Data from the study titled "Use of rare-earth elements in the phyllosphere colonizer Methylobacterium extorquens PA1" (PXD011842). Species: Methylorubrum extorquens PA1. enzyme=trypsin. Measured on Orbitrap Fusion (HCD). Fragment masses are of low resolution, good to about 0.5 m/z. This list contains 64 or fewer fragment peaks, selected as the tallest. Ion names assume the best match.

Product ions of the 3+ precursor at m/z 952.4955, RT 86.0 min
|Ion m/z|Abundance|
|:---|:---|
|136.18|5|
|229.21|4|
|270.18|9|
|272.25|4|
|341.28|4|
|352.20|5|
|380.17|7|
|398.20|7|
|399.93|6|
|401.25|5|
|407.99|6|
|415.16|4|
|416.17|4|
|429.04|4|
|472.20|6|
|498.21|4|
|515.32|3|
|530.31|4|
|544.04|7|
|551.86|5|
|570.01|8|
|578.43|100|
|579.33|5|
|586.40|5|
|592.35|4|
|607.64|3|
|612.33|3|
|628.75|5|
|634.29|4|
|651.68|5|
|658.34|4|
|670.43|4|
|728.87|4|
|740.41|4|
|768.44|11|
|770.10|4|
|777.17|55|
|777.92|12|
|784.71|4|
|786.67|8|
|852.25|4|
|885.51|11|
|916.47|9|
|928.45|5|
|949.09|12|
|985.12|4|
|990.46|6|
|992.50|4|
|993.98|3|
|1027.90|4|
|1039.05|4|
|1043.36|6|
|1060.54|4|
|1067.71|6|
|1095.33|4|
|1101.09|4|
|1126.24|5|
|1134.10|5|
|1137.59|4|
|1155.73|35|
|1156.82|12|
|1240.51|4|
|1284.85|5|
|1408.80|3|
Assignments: 401.25 y(3); 670.43 y(6); 399.93 y(7)++; 1155.73 y(10); 578.43 y(10)++; 777.17 y(15)++; 586.40 b(5); 885.51 b(8); 786.67 b(16)++; 270.18 y(2)-H2O; 136.18 imm(Y); 1156.82 y(10) isotope
Assignment: GLHDYTVVTGTGTPDGGAPPYQVVALLR picked at isotope +1, probable
Intensity explained: 50%
Backbone bonds with an ion: 8 of 27
Measured neutral mass: 2854.465 Da (M+1 peak)
Residues whose order the peaks leave open: G1-Y5, T6-V8, T9-T13, P14-G16, G17-A18, P19-Y21, V23-A25, L26-R28